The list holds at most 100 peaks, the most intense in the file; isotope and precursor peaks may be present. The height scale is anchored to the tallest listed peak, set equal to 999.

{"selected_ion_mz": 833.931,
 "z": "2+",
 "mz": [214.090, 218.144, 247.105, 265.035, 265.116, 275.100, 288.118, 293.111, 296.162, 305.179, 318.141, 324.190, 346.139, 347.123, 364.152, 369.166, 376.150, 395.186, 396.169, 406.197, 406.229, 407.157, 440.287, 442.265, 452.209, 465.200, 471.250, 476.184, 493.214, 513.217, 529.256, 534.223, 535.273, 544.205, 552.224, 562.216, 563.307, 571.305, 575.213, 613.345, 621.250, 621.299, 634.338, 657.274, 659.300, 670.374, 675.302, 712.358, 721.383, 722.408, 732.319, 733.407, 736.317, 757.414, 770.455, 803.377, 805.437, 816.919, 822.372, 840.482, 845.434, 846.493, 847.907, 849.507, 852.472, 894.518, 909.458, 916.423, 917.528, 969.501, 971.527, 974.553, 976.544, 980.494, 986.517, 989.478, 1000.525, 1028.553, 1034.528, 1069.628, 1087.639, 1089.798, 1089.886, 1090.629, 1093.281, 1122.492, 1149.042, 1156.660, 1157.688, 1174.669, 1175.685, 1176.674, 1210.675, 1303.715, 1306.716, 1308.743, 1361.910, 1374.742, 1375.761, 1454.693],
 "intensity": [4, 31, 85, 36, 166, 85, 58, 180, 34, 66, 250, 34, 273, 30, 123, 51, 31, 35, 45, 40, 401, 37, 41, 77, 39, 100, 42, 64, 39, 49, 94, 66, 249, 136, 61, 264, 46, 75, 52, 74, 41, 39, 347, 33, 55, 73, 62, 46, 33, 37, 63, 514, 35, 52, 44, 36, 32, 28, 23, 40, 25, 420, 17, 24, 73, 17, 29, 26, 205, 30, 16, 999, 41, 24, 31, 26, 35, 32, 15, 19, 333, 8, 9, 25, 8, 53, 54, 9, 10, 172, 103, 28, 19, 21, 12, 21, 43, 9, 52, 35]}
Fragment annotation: 305.179 y3 | 406.229 y4 | 535.273 y5 | 634.338 y6 | 733.407 y7 | 846.493 y8 | 917.528 y9 | 974.553 y10 | 1087.639 y11 | 1174.669 y12 | 1303.715 y13 | 1374.742 y14 | 293.111 b2 | 364.152 b3 | 1069.628 y11-H2O | 1156.660 y12-H2O | 275.100 b2-H2O | 346.139 b3-H2O | 562.216 b5-H2O | 675.302 b6-H2O | 732.319 b7-H2O | 265.116 a2 | 288.118 int(AES)
Matches:
* EYAESIGAIVVETSAK [0.99]
Modifications: none
Molecular formula: C73H119N17O27
Explained intensity: 60%
Backbone bonds with an ion: 12 of 15
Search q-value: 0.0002
Species: Homo sapiens
Precursor neutral mass: 1665.847 Da
Residues the ladder does not order: E1-Y2, S14-K16

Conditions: Taxonomy: Homo sapiens. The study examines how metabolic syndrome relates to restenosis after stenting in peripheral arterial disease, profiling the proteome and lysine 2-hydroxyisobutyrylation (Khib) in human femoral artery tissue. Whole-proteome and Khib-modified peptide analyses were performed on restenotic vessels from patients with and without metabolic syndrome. Peptides were produced with trypsin as the protease. Acquisition instrument: timsTOF Pro. Fragment peaks have been charge-reduced to 1+ wherever their charge could be determined.